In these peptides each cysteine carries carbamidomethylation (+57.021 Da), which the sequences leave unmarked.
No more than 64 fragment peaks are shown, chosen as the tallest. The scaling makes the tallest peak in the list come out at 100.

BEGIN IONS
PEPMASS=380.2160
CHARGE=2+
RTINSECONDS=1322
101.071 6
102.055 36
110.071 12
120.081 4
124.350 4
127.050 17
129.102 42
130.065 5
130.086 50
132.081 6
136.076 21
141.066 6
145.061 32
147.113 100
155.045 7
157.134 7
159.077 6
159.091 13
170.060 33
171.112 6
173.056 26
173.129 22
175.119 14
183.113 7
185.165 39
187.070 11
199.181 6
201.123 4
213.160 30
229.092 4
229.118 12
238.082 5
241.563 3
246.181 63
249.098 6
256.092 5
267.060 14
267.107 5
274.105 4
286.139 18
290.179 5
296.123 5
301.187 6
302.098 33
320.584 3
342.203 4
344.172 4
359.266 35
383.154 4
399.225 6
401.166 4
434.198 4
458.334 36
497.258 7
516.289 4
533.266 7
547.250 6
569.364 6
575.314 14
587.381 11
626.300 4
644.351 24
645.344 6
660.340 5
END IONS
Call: DGEVLVK
Probability correct: 99%
Modified residues: none
Bond coverage: 5 of 6
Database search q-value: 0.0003
Precursor neutral mass: 758.417 Da
Order not shown by the fragments: D1-G2
Marked peaks: imm. E at 102.06 | y1-H2O at 129.10 | y1-NH3 at 130.09 | a2 at 145.06 | y1 at 147.11 | b2-H2O at 155.05 | GE-CO internal at 159.08 | b2 at 173.06 | VL-CO internal at 185.17 | GE internal at 187.07 | EV-CO internal at 201.12 | VL internal at 213.16 | EV internal at 229.12 | y2 at 246.18 | a3 at 274.11 | GEV internal at 286.14 | b3 at 302.10 | EVL internal at 342.20 | y3 at 359.27 | b4-H2O at 383.15 | GEVL internal at 399.23 | b4 at 401.17 | y4 at 458.33 | y5-H2O at 569.36 | y5 at 587.38

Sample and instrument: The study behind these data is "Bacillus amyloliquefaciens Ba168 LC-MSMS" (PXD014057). Species: Bacillus amyloliquefaciens. Experimental condition: strain: Ba168 (CGMCC 6462); material: culture supernatant proteins; medium: inorganic nitrogen medium (glucose, ammonium sulfate); time: 72 h; extract: ammonium sulfate precipitate, tryptic digest. The proteins were cleaved with trypsin. The measurements were made on Q Exactive.